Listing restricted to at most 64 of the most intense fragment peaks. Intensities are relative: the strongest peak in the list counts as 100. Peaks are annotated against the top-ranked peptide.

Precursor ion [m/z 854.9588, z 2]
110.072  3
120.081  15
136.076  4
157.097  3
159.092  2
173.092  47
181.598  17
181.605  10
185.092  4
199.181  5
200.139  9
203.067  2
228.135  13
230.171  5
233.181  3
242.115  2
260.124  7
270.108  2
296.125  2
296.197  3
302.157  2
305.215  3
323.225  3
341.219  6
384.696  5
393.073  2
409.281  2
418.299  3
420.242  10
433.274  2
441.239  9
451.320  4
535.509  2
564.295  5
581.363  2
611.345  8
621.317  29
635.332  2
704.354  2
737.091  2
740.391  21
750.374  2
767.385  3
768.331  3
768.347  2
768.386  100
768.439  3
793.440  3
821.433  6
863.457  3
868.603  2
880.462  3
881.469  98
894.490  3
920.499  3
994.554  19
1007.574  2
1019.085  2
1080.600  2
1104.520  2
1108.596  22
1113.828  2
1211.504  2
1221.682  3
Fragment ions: 120.08 [imm. F], 157.10 [internal-SP-CO], 173.09 [y2+], 185.09 [internal-SP], 200.14 [internal-IN-CO], 203.07 [internal-DS], 228.14 [internal-IN], 242.12 [y3-H2O+], 260.12 [y3+], 305.22 [intact tag], 341.22 [internal-LIN], 420.24 [b1+], 564.30 [b3+], 621.32 [b4+], 740.39 [a5+], 750.37 [b5-H2O+], 768.39 [b5+], 863.46 [b6-H2O+], 881.47 [b6+], 994.55 [b7+], 1080.60 [a8+], 1108.60 [b8+], 1221.68 [b9+]
Peptide: (tmtpro)-DGSGFLINLIDSPG
Conf.: very high
Modifications: a TMTpro tag on the N-terminus; Chemical formula: C70[13C]7H122N16[15N]2O25; Calculated mass: 1707.9004 Da; Precursor mass error: +1.5 ppm; Explained intensity: 75%; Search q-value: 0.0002; Protein match: Elongation factor 2 (Eef2, P58252); Position in protein: 94-107; Measured neutral mass: 1707.903 Da; Specificity: one end was not made by the enzyme; Residues the ladder does not order: G2-S3, I10-D11, P13-G14

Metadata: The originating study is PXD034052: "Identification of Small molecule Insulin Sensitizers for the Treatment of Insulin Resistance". The sample material stems from Mus musculus. The sample: multiplex: pooled TMTpro-16plex channels of mixed experimental conditions. The protein sample was treated with trypsin for digestion. Which instrument and fragmentation? Orbitrap Eclipse and HCD.